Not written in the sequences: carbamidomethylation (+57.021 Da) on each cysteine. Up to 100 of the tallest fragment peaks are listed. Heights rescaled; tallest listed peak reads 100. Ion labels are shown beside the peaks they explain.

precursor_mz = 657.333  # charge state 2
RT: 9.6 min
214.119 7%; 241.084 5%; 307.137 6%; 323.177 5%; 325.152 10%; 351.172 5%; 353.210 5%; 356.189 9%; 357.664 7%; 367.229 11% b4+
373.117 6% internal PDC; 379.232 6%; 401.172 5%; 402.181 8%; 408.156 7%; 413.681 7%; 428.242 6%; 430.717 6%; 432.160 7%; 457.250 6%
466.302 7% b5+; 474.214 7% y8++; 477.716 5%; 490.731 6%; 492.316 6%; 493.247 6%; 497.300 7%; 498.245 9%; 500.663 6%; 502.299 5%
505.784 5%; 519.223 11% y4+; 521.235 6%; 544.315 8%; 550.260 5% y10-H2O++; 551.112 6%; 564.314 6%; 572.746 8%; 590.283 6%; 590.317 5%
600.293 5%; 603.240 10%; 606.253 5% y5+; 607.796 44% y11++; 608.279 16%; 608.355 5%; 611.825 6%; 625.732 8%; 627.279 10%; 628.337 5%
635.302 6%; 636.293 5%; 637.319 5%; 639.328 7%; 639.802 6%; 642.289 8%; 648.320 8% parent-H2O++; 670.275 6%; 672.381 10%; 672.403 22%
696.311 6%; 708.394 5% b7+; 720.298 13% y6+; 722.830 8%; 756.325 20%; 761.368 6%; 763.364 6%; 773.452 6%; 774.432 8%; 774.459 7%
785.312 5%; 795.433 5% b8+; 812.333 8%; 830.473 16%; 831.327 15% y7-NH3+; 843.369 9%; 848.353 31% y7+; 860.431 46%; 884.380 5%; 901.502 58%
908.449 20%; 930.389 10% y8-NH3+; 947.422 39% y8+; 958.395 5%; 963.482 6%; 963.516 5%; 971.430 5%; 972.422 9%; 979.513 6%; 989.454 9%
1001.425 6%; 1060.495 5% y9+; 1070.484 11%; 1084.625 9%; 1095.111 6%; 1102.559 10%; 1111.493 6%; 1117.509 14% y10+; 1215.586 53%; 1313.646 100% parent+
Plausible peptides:
  VPGIVQNSPDCK (prob. 0.99)
Modifications: only the fixed ones | Molecular formula: C55H92N16O19S | Monoisotopic mass: 1312.6445 Da | Bond coverage: 8 of 11 | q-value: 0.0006 | From protein: L-lactate dehydrogenase C chain (Ldhc, P00342) | Position in protein: 121-132 | Species: Mus musculus | Precursor neutral mass: 1312.651 Da | Peptide ends: one end was not made by the enzyme | Residues the ladder does not order: P9-K12

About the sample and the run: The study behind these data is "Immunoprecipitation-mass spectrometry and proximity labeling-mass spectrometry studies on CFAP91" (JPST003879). Sample: Mus musculus. The protein sample was treated with trypsin for digestion.